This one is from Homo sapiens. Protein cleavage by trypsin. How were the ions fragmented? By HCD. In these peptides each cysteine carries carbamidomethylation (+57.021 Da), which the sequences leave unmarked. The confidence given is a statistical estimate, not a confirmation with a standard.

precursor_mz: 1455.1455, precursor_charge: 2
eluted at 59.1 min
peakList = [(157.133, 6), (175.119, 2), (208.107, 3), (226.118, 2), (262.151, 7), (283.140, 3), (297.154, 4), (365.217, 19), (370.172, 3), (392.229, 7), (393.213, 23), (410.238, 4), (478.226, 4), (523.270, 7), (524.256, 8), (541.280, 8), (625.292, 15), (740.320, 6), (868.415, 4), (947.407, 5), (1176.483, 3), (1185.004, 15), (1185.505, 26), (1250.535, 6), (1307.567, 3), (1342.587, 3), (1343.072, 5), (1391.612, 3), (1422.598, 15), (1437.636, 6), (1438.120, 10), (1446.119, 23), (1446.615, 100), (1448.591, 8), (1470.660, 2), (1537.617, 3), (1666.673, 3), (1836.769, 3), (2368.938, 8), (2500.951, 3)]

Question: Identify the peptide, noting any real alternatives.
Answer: QPAIMPGQSYGLEDGSCSYKDFSESR [confident, 99%]

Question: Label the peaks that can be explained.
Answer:
175.119 y1 +R
262.151 y2 +S
478.226 y4 +SE
625.292 y5 +F
740.320 y6 +D
868.415 y7 +K
1422.598 y12
1537.617 y13 +D
1666.673 y14 +E
1836.769 y16 +GL
1185.004 y21^2
1250.535 y22^2 +M
1342.587 y24^2 +AI
226.118 b2 +QP
297.154 b3 +A
410.238 b4 +I
541.280 b5 +M
1176.483 y21-NH3^2
208.107 b2-H2O
392.229 b4-H2O
393.213 b4-NH3
523.270 b5-H2O
524.256 b5-NH3
1470.660 b14-NH3
1446.119 parent-H2O^2
1446.615 parent-NH3^2
283.140 int. PGQ
370.172 int. PGQS
1185.505 y21^2+i

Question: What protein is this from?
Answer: Heterogeneous nuclear ribonucleoprotein L (HNRNPL, P14866), residues 456 to 481.